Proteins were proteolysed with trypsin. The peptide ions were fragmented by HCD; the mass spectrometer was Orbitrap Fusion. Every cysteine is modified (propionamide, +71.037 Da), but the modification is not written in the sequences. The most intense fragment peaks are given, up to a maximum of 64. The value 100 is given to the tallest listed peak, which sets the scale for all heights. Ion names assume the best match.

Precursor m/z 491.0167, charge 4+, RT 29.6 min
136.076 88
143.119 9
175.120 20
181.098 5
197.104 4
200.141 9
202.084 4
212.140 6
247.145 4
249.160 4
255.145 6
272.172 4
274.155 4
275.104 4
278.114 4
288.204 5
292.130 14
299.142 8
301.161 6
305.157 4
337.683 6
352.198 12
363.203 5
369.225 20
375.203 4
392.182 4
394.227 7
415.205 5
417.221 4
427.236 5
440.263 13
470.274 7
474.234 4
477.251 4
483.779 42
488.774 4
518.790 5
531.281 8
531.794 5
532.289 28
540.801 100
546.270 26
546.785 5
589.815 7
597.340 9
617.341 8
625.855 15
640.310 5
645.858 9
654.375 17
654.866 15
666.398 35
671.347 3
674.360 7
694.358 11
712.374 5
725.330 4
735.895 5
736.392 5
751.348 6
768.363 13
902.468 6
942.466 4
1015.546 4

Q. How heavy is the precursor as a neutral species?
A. Subtract 1.00728 from the m/z and multiply the result by 4: 1960.038 Da.

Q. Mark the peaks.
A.
y10^2+ 540.801
imm. Y 136.076
y9^2+ 483.779
y6 666.398
y10-NH3^2+ 532.289
y3 369.225
y1 175.120
y12^2+ 625.855
int. YQ 292.130
y8^2+ 440.263
b7 768.363
y3-NH3 352.198
y11^2+ 597.340
y13-NH3^2+ 645.858
b2 200.141
y12-NH3^2+ 617.341
y4 470.274
b7-NH3 751.348
y2-NH3 255.145
int. SGR 301.161
y14^2+ iso1 736.392
y10-H2O^2+ 531.794
int. NSGR 415.205
y14^2+ 735.895
b3 363.203
y2 272.172
int. YGG 278.114
int. NS 202.084
b4-NH3 474.234

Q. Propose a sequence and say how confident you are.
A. {"AKYQYGGLNSGRPVTPPR": "99%"}